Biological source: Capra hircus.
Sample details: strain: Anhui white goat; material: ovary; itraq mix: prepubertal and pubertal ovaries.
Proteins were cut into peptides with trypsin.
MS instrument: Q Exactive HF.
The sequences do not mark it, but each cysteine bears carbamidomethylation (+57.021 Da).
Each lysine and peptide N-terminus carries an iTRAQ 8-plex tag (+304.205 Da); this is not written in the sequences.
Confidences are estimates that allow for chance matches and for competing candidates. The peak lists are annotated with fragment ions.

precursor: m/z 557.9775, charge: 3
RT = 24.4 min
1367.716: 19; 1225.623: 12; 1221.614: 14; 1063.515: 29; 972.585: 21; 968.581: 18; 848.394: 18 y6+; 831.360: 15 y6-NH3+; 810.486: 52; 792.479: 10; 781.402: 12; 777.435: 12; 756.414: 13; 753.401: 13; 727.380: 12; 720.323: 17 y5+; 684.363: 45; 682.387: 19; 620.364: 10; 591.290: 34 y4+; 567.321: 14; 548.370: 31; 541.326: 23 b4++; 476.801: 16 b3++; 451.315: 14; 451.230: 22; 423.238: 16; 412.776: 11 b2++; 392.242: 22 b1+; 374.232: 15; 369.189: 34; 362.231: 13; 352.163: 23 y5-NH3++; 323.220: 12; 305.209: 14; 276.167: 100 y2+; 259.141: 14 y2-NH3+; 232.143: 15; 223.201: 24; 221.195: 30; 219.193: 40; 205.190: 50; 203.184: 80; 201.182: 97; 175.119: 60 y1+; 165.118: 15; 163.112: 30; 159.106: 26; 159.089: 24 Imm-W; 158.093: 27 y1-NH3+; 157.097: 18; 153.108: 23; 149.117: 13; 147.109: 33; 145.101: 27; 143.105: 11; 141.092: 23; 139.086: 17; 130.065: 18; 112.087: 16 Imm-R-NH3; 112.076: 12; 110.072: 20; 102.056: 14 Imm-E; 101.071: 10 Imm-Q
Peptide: SKQEWETR
Conf.: 99%
Modifications: only the fixed ones
Formula: C59[13C]14H118N20[15N]2O22
Theoretical neutral mass: 1670.9201 Da
Bond coverage: 6 of 7
Residues the ladder does not order: W5-E6